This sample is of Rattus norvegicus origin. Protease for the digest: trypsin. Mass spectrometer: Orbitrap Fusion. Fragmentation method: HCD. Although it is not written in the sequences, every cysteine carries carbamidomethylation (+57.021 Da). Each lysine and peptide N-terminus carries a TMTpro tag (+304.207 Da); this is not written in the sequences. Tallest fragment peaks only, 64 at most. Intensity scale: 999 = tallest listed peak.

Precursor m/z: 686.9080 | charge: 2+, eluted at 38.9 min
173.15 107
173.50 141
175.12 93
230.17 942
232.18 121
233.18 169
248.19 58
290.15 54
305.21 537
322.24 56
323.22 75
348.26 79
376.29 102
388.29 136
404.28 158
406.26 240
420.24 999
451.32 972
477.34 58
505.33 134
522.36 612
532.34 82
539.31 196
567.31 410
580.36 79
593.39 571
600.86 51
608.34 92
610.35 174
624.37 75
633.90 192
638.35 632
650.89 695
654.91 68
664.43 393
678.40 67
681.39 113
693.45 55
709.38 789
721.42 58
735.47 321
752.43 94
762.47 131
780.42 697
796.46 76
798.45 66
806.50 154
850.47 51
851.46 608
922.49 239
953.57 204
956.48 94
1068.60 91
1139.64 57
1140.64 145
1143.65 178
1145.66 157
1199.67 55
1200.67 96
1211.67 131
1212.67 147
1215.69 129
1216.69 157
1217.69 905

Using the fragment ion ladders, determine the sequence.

The precursor m/z of 686.9080 at charge 2+ translates to a neutral mass of 1371.801 Da.

The y series is read from the C-terminus and starts from water plus a proton (19.018):
y1 451.32: +432.30 = K(+304.21)
y2 522.36: +71.04 = A
y3 593.39: +71.03 = A
y4 664.43: +71.04 = A
y5 735.47: +71.04 = A
y6 806.50: +71.03 = A
y7 953.57: +147.07 = F
The whole peptide (MH+) lies 419.24 above the last y ion, matching D with the terminal +304.21

b ladder, read from the N-terminal end, beginning with a proton (1.007):
b1 420.24: +419.23 = D with the terminal +304.21
b2 567.31: +147.07 = F
b3 638.35: +71.04 = A
b4 709.38: +71.03 = A
b5 780.42: +71.04 = A
b6 851.46: +71.04 = A
b7 922.49: +71.03 = A
MH+ minus water minus the last b ion: 432.31 = K(+304.21)

With a calculated mass of 1371.801 Da, DFAAAAAK is the matched peptide.

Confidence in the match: 99%
What each peak is:
451.32  y1
522.36  y2
593.39  y3
664.43  y4
735.47  y5
806.50  y6
953.57  y7
420.24  b1
567.31  b2
638.35  b3
709.38  b4
780.42  b5
851.46  b6
922.49  b7
505.33  y2-NH3
539.31  a2
610.35  a3
681.39  a4
752.43  a5
678.40  prec-NH3++
290.15  int FAA
305.21  tag ion